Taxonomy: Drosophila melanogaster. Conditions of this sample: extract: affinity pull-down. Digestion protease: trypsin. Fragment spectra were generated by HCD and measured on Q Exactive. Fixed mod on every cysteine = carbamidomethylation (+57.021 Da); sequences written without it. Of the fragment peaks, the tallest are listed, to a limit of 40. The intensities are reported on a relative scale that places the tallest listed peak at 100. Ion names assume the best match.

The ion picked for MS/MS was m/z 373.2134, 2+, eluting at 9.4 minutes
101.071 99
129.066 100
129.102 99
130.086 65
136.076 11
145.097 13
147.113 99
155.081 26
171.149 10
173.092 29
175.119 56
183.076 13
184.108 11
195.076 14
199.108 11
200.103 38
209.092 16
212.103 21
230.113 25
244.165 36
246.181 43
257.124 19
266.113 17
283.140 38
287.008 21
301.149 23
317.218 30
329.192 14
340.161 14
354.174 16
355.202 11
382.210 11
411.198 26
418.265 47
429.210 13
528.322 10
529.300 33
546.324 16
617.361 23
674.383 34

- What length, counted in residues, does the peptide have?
  8 residues long.

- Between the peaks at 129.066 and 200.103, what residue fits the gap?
  Observed difference: 71.037. Matching residue: alanine (A). Residue mass: 71.037.

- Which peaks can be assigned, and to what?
  101.071 [a2] | 129.066 [b2] | 129.102 [y1-H2O] | 130.086 [y1-NH3] | 145.097 [int TA-CO] | 147.113 [y1] | 155.081 [int TA-H2O] | 173.092 [int TA] | 200.103 [b3] | 212.103 [int QT-H2O] | 230.113 [int QT] | 246.181 [y2] | 257.124 [int GAQ] | 283.140 [int AQT-H2O] | 301.149 [int AQT] | 317.218 [y3] | 411.198 [b5-H2O] | 418.265 [y4] | 429.210 [b5] | 529.300 [y5-NH3] | 546.324 [y5] | 617.361 [y6] | 674.383 [y7]

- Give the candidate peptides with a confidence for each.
  AGAQTAVK (0.99)

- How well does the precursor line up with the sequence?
  The error is -1.0 ppm, given a calculated m/z of 373.2138.

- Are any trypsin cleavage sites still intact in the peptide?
  No site was missed.

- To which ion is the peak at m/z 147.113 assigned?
  The peak at m/z 147.113 is assigned to y1, which represents the last residue (K), charge 1+.